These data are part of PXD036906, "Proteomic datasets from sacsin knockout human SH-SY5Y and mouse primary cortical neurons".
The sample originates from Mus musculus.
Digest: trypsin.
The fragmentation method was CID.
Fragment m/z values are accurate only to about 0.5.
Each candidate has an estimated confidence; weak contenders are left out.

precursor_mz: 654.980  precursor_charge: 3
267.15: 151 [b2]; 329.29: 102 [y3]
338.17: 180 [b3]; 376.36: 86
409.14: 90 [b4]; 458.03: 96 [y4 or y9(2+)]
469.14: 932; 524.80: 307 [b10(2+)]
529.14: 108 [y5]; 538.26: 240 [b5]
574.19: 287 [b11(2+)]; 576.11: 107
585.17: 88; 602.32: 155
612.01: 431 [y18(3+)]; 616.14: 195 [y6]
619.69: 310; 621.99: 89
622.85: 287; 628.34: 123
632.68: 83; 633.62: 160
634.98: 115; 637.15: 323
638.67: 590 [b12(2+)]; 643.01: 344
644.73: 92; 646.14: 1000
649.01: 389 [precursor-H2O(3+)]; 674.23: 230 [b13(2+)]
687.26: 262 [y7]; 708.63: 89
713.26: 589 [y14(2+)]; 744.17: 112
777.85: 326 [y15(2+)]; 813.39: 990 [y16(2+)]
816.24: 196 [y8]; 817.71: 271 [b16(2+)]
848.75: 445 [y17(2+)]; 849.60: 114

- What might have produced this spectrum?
  (+42.01)-SHAAEPARDAVEASAEGPR
ID confidence: 99%